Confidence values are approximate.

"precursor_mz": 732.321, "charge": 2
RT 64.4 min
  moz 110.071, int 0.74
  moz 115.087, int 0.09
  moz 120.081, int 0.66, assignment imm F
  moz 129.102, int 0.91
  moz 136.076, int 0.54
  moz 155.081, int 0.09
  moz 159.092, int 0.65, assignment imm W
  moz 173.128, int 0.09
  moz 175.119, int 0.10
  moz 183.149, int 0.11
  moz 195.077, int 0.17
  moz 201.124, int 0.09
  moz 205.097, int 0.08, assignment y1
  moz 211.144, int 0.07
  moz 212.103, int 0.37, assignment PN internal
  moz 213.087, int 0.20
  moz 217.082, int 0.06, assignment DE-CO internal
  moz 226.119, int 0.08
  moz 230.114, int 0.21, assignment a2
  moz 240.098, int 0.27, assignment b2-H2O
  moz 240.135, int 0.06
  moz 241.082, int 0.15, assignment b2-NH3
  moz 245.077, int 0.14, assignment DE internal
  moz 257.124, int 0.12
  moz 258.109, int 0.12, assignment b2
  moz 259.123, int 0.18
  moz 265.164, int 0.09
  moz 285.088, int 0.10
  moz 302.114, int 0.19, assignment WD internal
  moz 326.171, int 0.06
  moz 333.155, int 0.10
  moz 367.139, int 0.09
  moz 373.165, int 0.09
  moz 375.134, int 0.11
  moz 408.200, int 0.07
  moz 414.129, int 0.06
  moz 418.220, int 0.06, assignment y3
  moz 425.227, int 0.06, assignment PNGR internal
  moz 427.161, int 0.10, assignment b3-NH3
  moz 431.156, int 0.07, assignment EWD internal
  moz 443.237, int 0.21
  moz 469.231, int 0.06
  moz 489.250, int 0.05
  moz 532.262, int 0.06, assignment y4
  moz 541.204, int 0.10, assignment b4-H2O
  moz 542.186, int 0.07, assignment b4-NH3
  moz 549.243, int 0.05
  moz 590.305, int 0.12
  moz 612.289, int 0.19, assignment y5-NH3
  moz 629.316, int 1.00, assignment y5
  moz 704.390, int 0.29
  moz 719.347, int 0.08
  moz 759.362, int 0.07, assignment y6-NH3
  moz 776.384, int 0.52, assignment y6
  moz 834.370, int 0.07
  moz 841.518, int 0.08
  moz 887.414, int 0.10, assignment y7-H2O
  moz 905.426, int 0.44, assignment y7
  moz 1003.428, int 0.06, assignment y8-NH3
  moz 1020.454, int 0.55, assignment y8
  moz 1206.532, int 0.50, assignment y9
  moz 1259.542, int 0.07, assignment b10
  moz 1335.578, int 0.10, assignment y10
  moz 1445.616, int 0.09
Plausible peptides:
1. QEWDEFPNGRW (99%)
Modifications: none
Monoisotopic mass: 1462.6266 Da
Intensity explained: 56%
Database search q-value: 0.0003
Protein's organism: Homo sapiens
Measured neutral mass: 1462.627 Da

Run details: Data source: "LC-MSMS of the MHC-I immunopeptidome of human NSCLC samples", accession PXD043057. The sample analysed here came from Homo sapiens. Sample details: material: lung tumor tissue; clinical group: non-small cell lung carcinoma; extract: MHC class I immunoprecipitation (W6/32), eluted peptides. The experiment did not involve protease digestion of the sample. Spectra from orbitrap.